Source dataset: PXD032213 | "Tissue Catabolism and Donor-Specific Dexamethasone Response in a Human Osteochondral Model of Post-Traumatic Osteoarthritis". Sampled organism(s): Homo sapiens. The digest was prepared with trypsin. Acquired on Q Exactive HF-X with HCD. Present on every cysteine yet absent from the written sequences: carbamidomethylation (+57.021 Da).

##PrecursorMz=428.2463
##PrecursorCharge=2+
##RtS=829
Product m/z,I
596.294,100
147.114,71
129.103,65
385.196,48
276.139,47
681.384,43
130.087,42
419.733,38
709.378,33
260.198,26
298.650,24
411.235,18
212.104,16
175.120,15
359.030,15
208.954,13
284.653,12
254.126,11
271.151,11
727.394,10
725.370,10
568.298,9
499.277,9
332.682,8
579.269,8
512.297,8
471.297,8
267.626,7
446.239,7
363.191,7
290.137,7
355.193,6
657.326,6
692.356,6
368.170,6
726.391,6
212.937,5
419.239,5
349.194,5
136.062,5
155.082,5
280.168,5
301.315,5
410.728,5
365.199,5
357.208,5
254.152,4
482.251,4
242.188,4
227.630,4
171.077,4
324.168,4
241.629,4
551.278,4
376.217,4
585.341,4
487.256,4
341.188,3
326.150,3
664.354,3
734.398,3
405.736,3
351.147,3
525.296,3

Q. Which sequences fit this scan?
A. NRNPNLK
Assignment confidence: secure, 98%

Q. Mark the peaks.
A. y1-H2O (129.103), y1-NH3 (130.087), y1 (147.114), internal NP (212.104), b4 2+ (241.629), y2-H2O (242.188), b2-NH3 (254.126), y2 (260.198), b2 (271.151), b5-NH3 2+ (290.137), b5 2+ (298.650), internal NPN (326.150), b6 2+ (355.193), b3-NH3 (368.170), b3 (385.196), p-H2O 2+ (419.239), p-NH3 2+ (419.733), y4 (471.297), b4 (482.251), a5 (568.298), b5-NH3 (579.269), y5 (585.341), b5 (596.294), a6 (681.384), b6-NH3 (692.356), b6 (709.378)

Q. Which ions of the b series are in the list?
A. b2, b3, b4, b5 and b6.

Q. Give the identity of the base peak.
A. Assignment for m/z 596.294: b5, i.e. the first 5 residues (NRNPN), charge 1+.